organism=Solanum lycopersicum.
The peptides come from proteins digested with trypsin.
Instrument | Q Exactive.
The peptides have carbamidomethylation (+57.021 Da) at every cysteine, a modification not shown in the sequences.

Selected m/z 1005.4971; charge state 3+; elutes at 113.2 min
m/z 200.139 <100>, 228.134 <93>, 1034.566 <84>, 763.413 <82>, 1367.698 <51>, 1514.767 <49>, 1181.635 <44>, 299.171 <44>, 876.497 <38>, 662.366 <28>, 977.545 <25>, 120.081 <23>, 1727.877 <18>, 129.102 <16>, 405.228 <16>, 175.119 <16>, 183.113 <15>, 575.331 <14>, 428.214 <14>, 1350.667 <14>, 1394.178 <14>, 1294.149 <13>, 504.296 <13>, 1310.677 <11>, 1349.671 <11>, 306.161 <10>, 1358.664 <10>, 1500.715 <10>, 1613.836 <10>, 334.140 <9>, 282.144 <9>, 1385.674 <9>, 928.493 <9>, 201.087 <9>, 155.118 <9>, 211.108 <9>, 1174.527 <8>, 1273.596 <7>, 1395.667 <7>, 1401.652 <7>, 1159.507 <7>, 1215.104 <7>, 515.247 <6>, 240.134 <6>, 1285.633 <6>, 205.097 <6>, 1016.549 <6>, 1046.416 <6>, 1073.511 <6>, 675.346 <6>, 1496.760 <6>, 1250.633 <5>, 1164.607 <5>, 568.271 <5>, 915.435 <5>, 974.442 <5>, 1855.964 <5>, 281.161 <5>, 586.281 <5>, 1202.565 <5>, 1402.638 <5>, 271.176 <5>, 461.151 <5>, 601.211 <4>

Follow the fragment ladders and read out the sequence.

The precursor ion (m/z 1005.4971, charge 3+) has a neutral mass of 3013.469 Da.

Stepping through the y ions from the C-terminus, beginning from water plus a proton (19.018):
y1 175.119: +156.101 = R
y2 306.161: +131.042 = M
y3 405.228: +99.067 = V
y4 504.296: +99.068 = V
y5 575.331: +71.035 = A
y6 662.366: +87.035 = S
y7 763.413: +101.047 = T
y8 876.497: +113.084 = L/I
y9 977.545: +101.048 = T
y10 1034.566: +57.021 = G
y11 1181.635: +147.069 = F
y12 1310.677: +129.042 = E
y13 1367.698: +57.021 = G
y14 1514.767: +147.069 = F
y15 1613.836: +99.069 = V
y16 1727.877: +114.041 = N
y17 1855.964: +128.087 = K
From the final y ion to the full peptide (MH+): 1158.51 = an unresolved gap

From the N-terminus, the b series, with one proton (1.007) as its origin:
b2 228.134: +227.127 = possibly A + R, or L/I + N, or Q + V
b3 299.171: +71.037 = A
b4 428.214: +129.043 = E
b5 515.247: +87.033 = S
b6 586.281: +71.034 = A
b? 1159.507: +573.226 = an unresolved gap
b? 1401.652: +242.145 = possibly E + L/I, or K + N
b? 1500.715: +99.063 = V

Putting the steps together: (227.127 Da)AESA(573.226 Da)KNVFGEFGTLTSAVVMR. This is not a full sequence. Any L could be I.

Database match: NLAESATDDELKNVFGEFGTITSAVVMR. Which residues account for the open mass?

- NL: calculated 227.127, observed 227.127
- TDDEL: calculated 573.228, observed 573.226
Total: 3013.470 Da calculated, 3013.469 Da from the precursor.

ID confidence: near certain, 99%
Assignments: 175.119 [y1] | 306.161 [y2] | 405.228 [y3] | 504.296 [y4] | 575.331 [y5] | 662.366 [y6] | 763.413 [y7] | 876.497 [y8] | 977.545 [y9] | 1034.566 [y10] | 1181.635 [y11] | 1310.677 [y12] | 1367.698 [y13] | 1514.767 [y14] | 1613.836 [y15] | 1727.877 [y16] | 1855.964 [y17] | 928.493 [y17(2+)] | 1215.104 [y22(2+)] | 1250.633 [y23(2+)] | 1294.149 [y24(2+)] | 1358.664 [y25(2+)] | 1394.178 [y26(2+)] | 228.134 [b2] | 299.171 [b3] | 428.214 [b4] | 515.247 [b5] | 586.281 [b6] | 1159.507 [b11] | 1401.652 [b13] | 1500.715 [b14] | 1016.549 [y10-H2O] | 1164.607 [y11-NH3] | 1350.667 [y13-NH3] | 675.346 [y13-H2O(2+)] | 1496.760 [y14-H2O] | 1285.633 [y24-NH3(2+)] | 1385.674 [y26-NH3(2+)] | 211.108 [b2-NH3] | 281.161 [b3-H2O] | 282.144 [b3-NH3] | 568.271 [b6-H2O] | 200.139 [a2] | 271.176 [a3] | 201.087 [internal-AE] | 205.097 [internal-FG] | 334.140 [internal-FGE] | 461.151 [internal-TDDE] | 120.081 [imm. F]